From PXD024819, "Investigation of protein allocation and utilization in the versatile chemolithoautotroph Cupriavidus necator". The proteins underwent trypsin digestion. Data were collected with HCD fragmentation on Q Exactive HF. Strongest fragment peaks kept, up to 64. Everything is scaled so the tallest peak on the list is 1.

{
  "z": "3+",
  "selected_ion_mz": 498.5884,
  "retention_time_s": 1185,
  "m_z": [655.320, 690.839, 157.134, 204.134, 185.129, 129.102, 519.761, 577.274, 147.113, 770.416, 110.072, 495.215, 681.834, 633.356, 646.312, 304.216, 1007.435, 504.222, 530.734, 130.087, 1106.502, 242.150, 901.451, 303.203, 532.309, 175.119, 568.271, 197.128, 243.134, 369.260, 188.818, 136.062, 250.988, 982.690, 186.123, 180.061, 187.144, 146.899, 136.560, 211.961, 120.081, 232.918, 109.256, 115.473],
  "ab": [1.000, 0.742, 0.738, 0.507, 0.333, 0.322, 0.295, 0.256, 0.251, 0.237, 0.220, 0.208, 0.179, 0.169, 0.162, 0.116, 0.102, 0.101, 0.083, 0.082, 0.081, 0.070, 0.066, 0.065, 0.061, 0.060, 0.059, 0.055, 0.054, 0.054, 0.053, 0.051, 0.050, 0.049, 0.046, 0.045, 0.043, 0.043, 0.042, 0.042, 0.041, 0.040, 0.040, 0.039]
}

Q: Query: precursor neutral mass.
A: Neutral mass = 3 × (m/z − 1.00728) = 1492.743 Da.

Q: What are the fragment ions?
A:
immonium H	110.072
y1-18	129.102
y1-17	130.087
y1	147.113
a2	157.134
b2	185.129
y2-18	186.123
y2	204.134
b3	242.150
y3	303.203
y10(2+)	519.761
y6	532.309
y11-18(2+)	568.271
y11(2+)	577.274
y7	633.356
y13-18(2+)	646.312
y13(2+)	655.320
y14-18(2+)	681.834
y14(2+)	690.839
y8	770.416
y9	901.451

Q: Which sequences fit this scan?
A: LAGVDHMHTGTAVGK (firm)